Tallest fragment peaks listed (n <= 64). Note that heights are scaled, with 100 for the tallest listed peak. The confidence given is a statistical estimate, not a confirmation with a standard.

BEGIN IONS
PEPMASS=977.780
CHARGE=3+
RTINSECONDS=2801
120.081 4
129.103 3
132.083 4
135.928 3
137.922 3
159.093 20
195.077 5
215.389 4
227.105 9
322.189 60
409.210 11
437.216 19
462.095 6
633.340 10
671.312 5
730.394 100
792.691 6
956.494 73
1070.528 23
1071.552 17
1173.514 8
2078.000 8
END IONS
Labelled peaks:
| m/z | ion |
|---|---|
| 322.189 | y_2 |
| 437.216 | y_3 |
| 633.340 | y_5 |
| 730.394 | y_6 |
| 956.494 | y_8 |
| 1070.528 | y_9 |
| 1173.514 | b_10 |
| 227.105 | internal PE |
| 409.210 | internal PPVD |
| 120.081 | imm. F |
| 159.093 | imm. W |
What it could be:
- MLDQAENELEN(deam)GTTWQNPEPPVDFR, likely, 80%
- MLDQAENELENGTTWQ(deam)NPEPPVDFR, long shot, 5%
Protein match: U2 small nuclear ribonucleoprotein auxiliary factor 35 kDa subunit-related protein 2 (ZRSR2, Q15696); Location: 139-163

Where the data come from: Sampled organism(s): Homo sapiens. Protease for the digest: trypsin. Fragmentation | HCD.